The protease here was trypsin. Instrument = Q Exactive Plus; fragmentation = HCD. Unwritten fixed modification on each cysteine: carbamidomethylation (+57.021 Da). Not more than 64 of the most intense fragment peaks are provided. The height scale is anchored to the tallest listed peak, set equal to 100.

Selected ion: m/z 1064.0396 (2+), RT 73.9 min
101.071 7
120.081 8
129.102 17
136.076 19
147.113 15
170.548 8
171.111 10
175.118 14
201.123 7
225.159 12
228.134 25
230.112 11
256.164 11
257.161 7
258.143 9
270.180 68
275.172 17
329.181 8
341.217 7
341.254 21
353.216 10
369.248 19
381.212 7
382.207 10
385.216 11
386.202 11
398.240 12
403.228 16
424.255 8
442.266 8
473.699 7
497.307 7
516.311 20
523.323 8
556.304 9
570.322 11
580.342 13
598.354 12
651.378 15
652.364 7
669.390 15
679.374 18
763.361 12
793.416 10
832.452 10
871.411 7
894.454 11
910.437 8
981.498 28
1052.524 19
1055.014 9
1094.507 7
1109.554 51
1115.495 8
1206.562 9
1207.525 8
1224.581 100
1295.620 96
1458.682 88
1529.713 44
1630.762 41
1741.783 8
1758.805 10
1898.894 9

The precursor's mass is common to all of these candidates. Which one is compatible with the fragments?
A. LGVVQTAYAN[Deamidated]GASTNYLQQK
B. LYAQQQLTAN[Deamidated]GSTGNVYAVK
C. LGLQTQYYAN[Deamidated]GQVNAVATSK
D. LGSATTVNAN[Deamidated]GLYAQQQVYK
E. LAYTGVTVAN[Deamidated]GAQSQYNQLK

It is A, LGVVQTAYAN[Deamidated]GASTNYLQQK.

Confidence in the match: 99%
Fragment ions: 101.071 imm Q, 129.102 y1-H2O+, 136.076 imm Y, 147.113 y1+, 171.111 b2+, 228.134 int(VQ), 230.112 int(QT), 256.164 int(GVV), 257.161 y2-H2O+, 258.143 y2-NH3+, 270.180 b3+, 275.172 y2+, 329.181 int(VQT), 341.254 a4+, 369.248 b4+, 385.216 y3-H2O+, 386.202 y3-NH3+, 403.228 y3+, 497.307 b5+, 516.311 y4+, 580.342 b6-H2O+, 598.354 b6+, 651.378 b7-H2O+, 652.364 b7-NH3+, 669.390 b7+, 679.374 y5+, 793.416 y6+, 832.452 b8+, 871.411 y16-NH3++, 894.454 y7+, 981.498 y8+, 1052.524 y9+, 1109.554 y10+, 1206.562 y11-H2O+, 1224.581 y11+, 1295.620 y12+, 1458.682 y13+, 1529.713 y14+, 1630.762 y15+, 1741.783 y16-NH3+, 1758.805 y16+